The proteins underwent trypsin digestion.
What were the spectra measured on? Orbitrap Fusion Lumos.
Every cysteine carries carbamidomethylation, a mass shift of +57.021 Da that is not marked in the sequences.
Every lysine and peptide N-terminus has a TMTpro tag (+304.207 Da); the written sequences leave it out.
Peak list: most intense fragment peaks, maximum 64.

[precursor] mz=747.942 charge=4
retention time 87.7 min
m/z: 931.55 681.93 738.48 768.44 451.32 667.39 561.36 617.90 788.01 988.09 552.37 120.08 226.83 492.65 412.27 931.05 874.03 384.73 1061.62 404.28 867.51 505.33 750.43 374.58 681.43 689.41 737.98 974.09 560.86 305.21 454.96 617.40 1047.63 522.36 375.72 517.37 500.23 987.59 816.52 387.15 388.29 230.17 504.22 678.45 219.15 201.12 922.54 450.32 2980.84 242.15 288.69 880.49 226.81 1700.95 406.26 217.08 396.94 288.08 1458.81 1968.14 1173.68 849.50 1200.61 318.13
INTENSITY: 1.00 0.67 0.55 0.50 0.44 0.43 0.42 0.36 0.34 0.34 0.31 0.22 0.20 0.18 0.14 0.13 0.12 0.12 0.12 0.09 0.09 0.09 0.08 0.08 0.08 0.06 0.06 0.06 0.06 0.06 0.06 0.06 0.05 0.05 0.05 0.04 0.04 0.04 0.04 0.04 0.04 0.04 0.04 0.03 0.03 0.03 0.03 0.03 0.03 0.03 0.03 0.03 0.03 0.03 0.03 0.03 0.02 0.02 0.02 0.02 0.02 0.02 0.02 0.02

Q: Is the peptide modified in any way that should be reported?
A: Yes, the following: deamidation on N17.

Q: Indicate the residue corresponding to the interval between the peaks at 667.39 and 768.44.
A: It works out to 101.05, which fits threonine (T) (residue mass 101.05).

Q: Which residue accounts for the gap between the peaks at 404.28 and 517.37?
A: Peak-to-peak difference 113.09; matches leucine or isoleucine (L/I), residue mass 113.08.

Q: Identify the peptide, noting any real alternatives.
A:
#1 VLGDKIQLVGDDLFVTN(deam)TK (prob. 0.99)

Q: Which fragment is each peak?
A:
immonium F 120.08
int. VT 201.12
int. TN(deam) 217.08
int. IQ 242.15
int. GDD 288.08
tag ion 305.21
int. TN(deam)T 318.13
y4-H2O++ 375.72
y4++ 384.73
int. VGDD 387.15
b1 404.28
y1 451.32
b2 517.37
y2 552.37
b5++ 561.36
b6++ 617.90
y3 667.39
b7++ 681.93
b4 689.41
b8++ 738.48
y4-H2O 750.43
y4 768.44
b9++ 788.01
b10++ 816.52
y5-H2O 849.50
y5 867.51
b11++ 874.03
b12-H2O++ 922.54
b12++ 931.55
b13++ 988.09
b14++ 1061.62

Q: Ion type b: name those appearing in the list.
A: b1, b2, b4, b5, b6, b7, b8, b9, b10, b11, b12, b13 and b14.

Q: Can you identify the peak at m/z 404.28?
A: That's b1 at m/z 404.28, in other words the first residue (V), charge 1+.

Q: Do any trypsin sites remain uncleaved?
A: 1 found, after K5.